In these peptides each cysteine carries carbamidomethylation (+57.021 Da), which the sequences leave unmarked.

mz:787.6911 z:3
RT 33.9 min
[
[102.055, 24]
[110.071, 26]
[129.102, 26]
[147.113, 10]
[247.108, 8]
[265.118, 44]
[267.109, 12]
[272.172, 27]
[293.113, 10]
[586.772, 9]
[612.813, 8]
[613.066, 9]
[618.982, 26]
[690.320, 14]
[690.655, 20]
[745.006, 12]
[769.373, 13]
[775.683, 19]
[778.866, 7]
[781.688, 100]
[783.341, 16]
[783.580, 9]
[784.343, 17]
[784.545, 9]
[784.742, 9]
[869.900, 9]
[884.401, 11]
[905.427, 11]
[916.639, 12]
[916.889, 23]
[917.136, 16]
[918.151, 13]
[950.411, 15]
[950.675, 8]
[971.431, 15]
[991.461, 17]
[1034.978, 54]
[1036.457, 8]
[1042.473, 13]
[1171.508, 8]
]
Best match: EYSGDASHKSKEASDYASETAK, 90%
Theoretical neutral mass: 2360.0404 Da
Error: +4.7 ppm
Intensity explained: 59%
Backbone bonds with an ion: 9 of 21
Peaks accounted for: a1 (102.06) | imm(H) (110.07) | y1-H2O (129.10) | y1 (147.11) | a2 (265.12) | b2 (293.11) | b11-H2O 2+ (586.77) | y20 3+ (690.32) | y20 3+ isotope (690.66) | y7 (769.37) | precursor-H2O 3+ (781.69) | y8 (884.40) | y17 2+ (905.43) | y9 (971.43) | y19 2+ (991.46) | y20 2+ (1034.98) | y10 (1042.47) | y11 (1171.51)

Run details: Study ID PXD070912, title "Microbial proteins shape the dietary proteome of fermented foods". Conditions of this sample: material: tempeh; extract: SDS lysate, S-Trap tryptic peptides. Peptides were produced with trypsin as the protease. Which instrument and fragmentation? Orbitrap Exploris 480 and HCD.